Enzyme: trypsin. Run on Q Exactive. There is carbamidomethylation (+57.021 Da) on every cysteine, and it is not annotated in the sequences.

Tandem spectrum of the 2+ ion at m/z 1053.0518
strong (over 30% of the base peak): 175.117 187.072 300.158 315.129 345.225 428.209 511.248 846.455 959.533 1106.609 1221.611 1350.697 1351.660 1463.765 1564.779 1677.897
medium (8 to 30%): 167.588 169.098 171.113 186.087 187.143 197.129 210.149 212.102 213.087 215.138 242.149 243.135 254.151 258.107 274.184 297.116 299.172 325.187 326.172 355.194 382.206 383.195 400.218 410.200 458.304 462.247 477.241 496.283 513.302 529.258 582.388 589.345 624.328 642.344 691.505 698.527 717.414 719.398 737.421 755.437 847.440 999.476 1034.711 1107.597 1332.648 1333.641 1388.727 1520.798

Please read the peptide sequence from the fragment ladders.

The neutral mass is 2104.089 Da for the 2+ precursor at m/z 1053.0518.

y ions in order from the C-terminus, measured from water plus a proton (19.018):
y1 175.117: +156.099 = R
y2 274.184: +99.067 = V
y3 345.225: +71.041 = A
y4 458.304: +113.079 = L/I
y5 589.345: +131.041 = M
y6 717.414: +128.069 = Q
y7 846.455: +129.041 = E
y8 959.533: +113.078 = L/I
y9 1106.609: +147.076 = F
y11 1350.697: +244.088 = a gap that may be D + E, or M(+15.99) + P (this step gives no order)
y12 1463.765: +113.068 = L/I
y14 1677.897: +214.132 = a gap that may be L/I + T (this step gives no order)
How far from the last y ion to MH+? 427.20 = unidentified residues

In the b series, reading runs from the N-terminus and begins at a proton (1.007):
b2 171.113: +170.106 = a gap that may be A + V, or G + L/I (this step gives no order)
b3 242.149: +71.036 = A
b4 299.172: +57.023 = G
b5 428.209: +129.037 = E
b7 642.344: +214.135 = a gap that may be L/I + T (this step gives no order)
b8 755.437: +113.093 = L/I

Partial sequence: <170.106>AGE<214.135>L<244.088>FLEQMLAVR. Each L may be isoleucine.

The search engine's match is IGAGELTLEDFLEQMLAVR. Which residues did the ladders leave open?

170.106 Da is IG, whose residues add up to 170.106.
214.135 Da is LT, whose residues add up to 214.132.
244.088 Da is ED, whose residues add up to 244.070.
Peptide mass: 2104.087 Da (calculated).

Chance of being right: 0.99
Ion assignments: [(175.117, "y1"), (274.184, "y2"), (345.225, "y3"), (458.304, "y4"), (589.345, "y5"), (717.414, "y6"), (846.455, "y7"), (959.533, "y8"), (1106.609, "y9"), (1221.611, "y10"), (1350.697, "y11"), (1463.765, "y12"), (1564.779, "y13"), (1677.897, "y14"), (171.113, "b2"), (242.149, "b3"), (299.172, "b4"), (428.209, "b5"), (642.344, "b7"), (755.437, "b8"), (1332.648, "y11-H2O"), (1333.641, "y11-NH3"), (410.200, "b5-H2O"), (624.328, "b7-H2O"), (737.421, "b8-H2O"), (400.218, "a5"), (186.087, "int(GAG)"), (187.072, "int(GE)"), (187.143, "int(LT-CO)"), (197.129, "int(LT-H2O)"), (215.138, "int(LT)"), (243.135, "int(EL)"), (258.107, "int(EQ)"), (315.129, "int(GAGE)")]